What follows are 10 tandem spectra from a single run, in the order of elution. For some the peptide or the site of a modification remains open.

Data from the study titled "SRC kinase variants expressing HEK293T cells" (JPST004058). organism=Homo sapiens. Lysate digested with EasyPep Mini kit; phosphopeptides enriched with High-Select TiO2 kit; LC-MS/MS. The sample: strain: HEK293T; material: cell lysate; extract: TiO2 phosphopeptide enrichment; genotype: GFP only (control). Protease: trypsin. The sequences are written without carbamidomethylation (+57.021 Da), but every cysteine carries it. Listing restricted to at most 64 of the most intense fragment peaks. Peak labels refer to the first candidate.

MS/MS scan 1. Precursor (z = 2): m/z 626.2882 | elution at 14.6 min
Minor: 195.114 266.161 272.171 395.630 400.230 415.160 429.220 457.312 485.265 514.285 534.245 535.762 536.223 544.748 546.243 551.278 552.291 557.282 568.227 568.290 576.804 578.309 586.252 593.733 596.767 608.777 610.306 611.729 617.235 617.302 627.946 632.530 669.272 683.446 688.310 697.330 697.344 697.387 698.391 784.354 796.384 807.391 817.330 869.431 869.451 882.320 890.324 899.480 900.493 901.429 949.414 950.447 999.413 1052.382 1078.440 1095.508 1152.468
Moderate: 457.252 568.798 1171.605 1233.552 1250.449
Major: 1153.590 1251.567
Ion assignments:
- 457.252: y4
- 949.414: b8
- 1078.440: y9-NH3
- 610.306: b5-H2O
- 697.344: b6-H3PO4
- 1251.567: prec
Proposed peptides:
* RPCTIS(+79.97)PGQR (confidence 0.55)
* RPCT(+79.97)ISPGQR (confidence 0.05)
* something else (confidence 0.40)
These differ only in where the modification sits.
Neutral mass: 1250.562 Da

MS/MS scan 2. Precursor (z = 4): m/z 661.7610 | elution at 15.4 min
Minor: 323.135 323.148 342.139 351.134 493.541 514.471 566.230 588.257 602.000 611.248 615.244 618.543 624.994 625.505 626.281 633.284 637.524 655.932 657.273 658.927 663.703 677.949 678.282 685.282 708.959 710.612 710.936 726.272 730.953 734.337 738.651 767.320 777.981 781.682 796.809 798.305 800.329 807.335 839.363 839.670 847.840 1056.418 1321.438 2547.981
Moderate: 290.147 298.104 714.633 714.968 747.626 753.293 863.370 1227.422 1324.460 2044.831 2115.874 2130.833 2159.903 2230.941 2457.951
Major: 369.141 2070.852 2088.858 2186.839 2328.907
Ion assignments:
- 290.147: y2 +DR
- 633.284: y5 +DID
- 734.337: y6 +T
- 863.370: y7 +E
- 710.612: y18^3
- 2186.839: y19 +G
- 753.293: y20^3 +A
- 2328.907: y21 +A
- 2457.951: y22 +E
- 615.244: y22^4
- 588.257: y10-H3PO4^2
- 1056.418: y18-H2O^2
- 2088.858: y19-H3PO4
- 2159.903: y20-H3PO4
- 2230.941: y21-H3PO4
- 298.104: b3-H2O
- 369.141: b4-H2O
Proposed peptides:
* EGEAAGGDHETESTS(+79.97)DKETDIDDR (confidence 0.60)
* EGEAAGGDHETES(+79.97)TSDKETDIDDR (confidence 0.15)
* EGEAAGGDHET(+79.97)ESTSDKETDIDDR (confidence 0.05)
* EGEAAGGDHETEST(+79.97)SDKETDIDDR (confidence 0.05)
These differ only in where the modification sits.
Protein's organism: Homo sapiens | Neutral mass: 2643.015 Da

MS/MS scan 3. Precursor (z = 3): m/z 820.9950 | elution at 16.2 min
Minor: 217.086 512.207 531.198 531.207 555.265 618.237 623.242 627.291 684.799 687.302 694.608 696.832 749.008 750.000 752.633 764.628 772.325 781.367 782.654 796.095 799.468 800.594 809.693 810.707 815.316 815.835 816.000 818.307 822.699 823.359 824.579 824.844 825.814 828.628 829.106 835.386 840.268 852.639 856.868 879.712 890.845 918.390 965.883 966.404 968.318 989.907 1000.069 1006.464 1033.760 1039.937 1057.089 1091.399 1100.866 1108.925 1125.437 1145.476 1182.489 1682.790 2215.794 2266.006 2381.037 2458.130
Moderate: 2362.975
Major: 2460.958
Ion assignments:
- 965.883: y16^2
- 217.086: b2 +TD
- 531.207: b5 +ANE
- 618.237: b6 +S
- 2215.794: b19
- 1108.925: b20-H3PO4^2
- 815.316: prec-NH3^3
- 2460.958: prec
Proposed peptides:
* TDANESS(+79.97)SS(+79.97)PEIRDQHADDVK (confidence 0.35)
* TDANESSS(+79.97)S(+79.97)PEIRDQHADDVK (confidence 0.30)
* TDANESS(+79.97)S(+79.97)SPEIRDQHADDVK (confidence 0.15)
* TDANES(+79.97)SSS(+79.97)PEIRDQHADDVK (confidence 0.05)
* something else (confidence 0.15)
These differ only in where the modification sits.
Protein's organism: Homo sapiens | Neutral mass: 2459.963 Da

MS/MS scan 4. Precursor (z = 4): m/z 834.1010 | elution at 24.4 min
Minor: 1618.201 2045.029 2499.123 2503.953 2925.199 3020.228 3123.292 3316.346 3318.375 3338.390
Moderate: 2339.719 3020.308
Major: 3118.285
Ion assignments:
- 3118.285: y27
- 3020.308: y27-H3PO4
Proposed peptides:
* SQPPGEDS(+79.97)DTDVDDDS(+79.97)RPPGRPAEVHLER (confidence 0.20)
* SQPPGEDS(+79.97)DT(+79.97)DVDDDSRPPGRPAEVHLER (confidence 0.10)
* SQPPGEDSDT(+79.97)DVDDDS(+79.97)RPPGRPAEVHLER (confidence 0.10)
* S(+79.97)QPPGEDSDTDVDDDS(+79.97)RPPGRPAEVHLER (confidence 0.05)
* something else (confidence 0.55)
These differ only in where the modification sits.
Neutral mass: 3332.375 Da

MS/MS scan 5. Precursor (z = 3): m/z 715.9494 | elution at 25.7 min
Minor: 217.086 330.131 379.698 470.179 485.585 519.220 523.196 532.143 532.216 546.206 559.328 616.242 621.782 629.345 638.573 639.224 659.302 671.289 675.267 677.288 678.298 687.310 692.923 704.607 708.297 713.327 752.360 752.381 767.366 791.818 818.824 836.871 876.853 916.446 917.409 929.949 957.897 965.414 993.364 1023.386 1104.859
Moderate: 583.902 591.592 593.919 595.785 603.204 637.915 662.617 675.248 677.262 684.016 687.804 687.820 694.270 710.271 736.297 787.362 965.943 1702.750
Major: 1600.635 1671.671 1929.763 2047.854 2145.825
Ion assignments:
- 629.345: y5
- 379.698: y6^2 +E
- 736.297: y12^2
- 1600.635: y13 +E
- 1671.671: y14 +A
- 1929.763: y16 +EE
- 217.086: b2 +TD
- 546.206: b5 +EEA
- 675.248: b6 +E
- 687.310: y12-H3PO4^2
- 791.818: y13-H2O^2
- 1702.750: y15-H3PO4
- 710.271: prec-NH3^3
- 2145.825: prec
- 330.131: internal-EEA
Proposed peptides:
* TDEEAEGPYS(+79.97)DNEMLTHK (confidence 0.85)
* something else (confidence 0.15)
Protein's organism: Homo sapiens | Neutral mass: 2144.826 Da | Order not fixed by the main ion series: T1-D2, G7-N12, M14-K18

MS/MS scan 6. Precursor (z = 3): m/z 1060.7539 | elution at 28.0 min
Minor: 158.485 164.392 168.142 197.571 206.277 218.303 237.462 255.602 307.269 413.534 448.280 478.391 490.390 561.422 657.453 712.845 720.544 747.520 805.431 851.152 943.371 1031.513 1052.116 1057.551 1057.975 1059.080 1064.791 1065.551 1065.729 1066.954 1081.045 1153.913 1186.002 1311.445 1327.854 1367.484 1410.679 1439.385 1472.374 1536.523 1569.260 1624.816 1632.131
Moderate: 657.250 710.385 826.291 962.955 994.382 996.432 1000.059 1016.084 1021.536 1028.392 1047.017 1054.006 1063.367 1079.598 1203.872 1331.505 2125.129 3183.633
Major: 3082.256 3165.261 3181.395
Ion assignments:
- 448.280: y4
Proposed peptides:
* S(+79.97)PQNDDHS(+79.97)DTDSEENRDNQQFLTTVK (confidence 0.20)
* S(+79.97)PQNDDHSDTDS(+79.97)EENRDNQQFLTTVK (confidence 0.15)
* S(+79.97)PQNDDHSDT(+79.97)DSEENRDNQQFLTTVK (confidence 0.10)
* something else (confidence 0.55)
These differ only in where the modification sits.
Neutral mass: 3179.240 Da

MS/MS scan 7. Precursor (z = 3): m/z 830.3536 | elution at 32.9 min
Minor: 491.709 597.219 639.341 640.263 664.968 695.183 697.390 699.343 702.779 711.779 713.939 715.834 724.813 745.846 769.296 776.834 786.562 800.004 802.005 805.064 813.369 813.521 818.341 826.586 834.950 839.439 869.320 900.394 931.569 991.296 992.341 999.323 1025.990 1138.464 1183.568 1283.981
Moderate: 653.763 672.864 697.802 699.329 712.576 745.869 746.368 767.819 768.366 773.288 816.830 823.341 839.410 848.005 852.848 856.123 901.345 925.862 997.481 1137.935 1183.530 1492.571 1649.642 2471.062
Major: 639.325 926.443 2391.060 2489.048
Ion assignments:
- 639.325: y5
- 768.366: y6 +E
- 839.410: y7 +A
- 926.443: y8 +S
- 997.481: y9 +A
- 1183.530: y11 +DA
- 745.869: y14^2 +PPI
- 999.323: b9
- 597.219: b11^2 +PP
- 653.763: b12^2 +I
- 1492.571: b14 +DA
- 925.862: b18^2
- 640.263: b6-H3PO4
- 901.345: b9-H3PO4
- 697.802: b14-H3PO4^2
- 776.834: b16-H3PO4^2
- 816.830: b16-H2O^2
- 2489.048: prec
- 746.368: y14^2 iso1
Proposed peptides:
* TATCHS(+79.97)SSSPPIDAASAEPYGFR (confidence 0.20)
* TATCHSSSS(+79.97)PPIDAASAEPYGFR (confidence 0.20)
* TATCHSS(+79.97)SSPPIDAASAEPYGFR (confidence 0.15)
* T(+79.97)ATCHSSSSPPIDAASAEPYGFR (confidence 0.15)
* something else (confidence 0.30)
These differ only in where the modification sits.
Neutral mass: 2488.039 Da

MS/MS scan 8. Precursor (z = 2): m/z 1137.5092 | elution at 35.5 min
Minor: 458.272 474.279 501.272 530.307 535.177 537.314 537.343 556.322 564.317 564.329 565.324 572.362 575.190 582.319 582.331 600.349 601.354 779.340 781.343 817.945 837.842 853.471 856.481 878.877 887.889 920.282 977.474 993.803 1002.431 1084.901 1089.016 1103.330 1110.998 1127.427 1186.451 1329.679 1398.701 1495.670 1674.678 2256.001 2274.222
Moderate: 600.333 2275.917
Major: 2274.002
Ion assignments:
- 458.272: y4
- 779.340: y7 +PGS(+79.97)
- 1674.678: y16
- 837.842: y16^2
- 501.272: b6
- 600.333: b7 +V
- 853.471: b10 +PGV
- 1495.670: b16
- 878.877: y17-NH3^2
- 582.319: b7-H2O
- 2274.002: prec
Proposed peptides:
* GAASTLVPGVSETSAS(+79.97)PGS(+79.97)PSVR (confidence 0.20)
* GAASTLVPGVS(+79.97)ETSASPGS(+79.97)PSVR (confidence 0.15)
* GAASTLVPGVSETS(+79.97)ASPGS(+79.97)PSVR (confidence 0.15)
* GAASTLVPGVSET(+79.97)SASPGS(+79.97)PSVR (confidence 0.10)
* something else (confidence 0.40)
These differ only in where the modification sits.
Neutral mass: 2273.004 Da

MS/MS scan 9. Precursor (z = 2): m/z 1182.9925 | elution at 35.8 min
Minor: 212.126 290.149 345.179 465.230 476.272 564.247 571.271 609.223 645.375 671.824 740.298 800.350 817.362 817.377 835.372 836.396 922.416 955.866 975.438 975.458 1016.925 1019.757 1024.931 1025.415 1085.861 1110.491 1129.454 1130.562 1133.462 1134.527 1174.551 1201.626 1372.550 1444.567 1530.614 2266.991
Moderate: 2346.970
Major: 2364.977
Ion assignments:
- 1129.454: y11
- 1372.550: y13 +DQ
- 1530.614: y15 +SA
- 571.271: b5
- 835.372: b7 +TY
- 922.416: b8 +S
- 817.377: b7-H2O
- 975.438: b9-H2O
- 2364.977: prec
Proposed peptides:
* DNLLDTYSADQGDSS(+79.97)EGGTLAR (confidence 0.20)
* DNLLDTYSADQGDSSEGGT(+79.97)LAR (confidence 0.20)
* DNLLDTYSADQGDS(+79.97)SEGGTLAR (confidence 0.20)
* something else (confidence 0.40)
These differ only in where the modification sits.
Neutral mass: 2363.970 Da

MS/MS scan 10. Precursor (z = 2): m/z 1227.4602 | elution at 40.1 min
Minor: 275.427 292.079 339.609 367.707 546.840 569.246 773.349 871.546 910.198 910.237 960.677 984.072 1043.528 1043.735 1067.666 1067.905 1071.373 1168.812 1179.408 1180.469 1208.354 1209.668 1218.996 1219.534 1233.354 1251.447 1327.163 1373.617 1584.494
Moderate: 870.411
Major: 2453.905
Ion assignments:
- 773.349: y6
- 870.411: y7 +P
- 1584.494: b13
- 2453.905: prec
Proposed peptides:
* YAGLDDT(+79.97)DS(+79.97)EDELPPGWEER (confidence 0.45)
* Y(+79.97)AGLDDTDS(+79.97)EDELPPGWEER (confidence 0.10)
* something else (confidence 0.45)
These differ only in where the modification sits.
Neutral mass: 2452.906 Da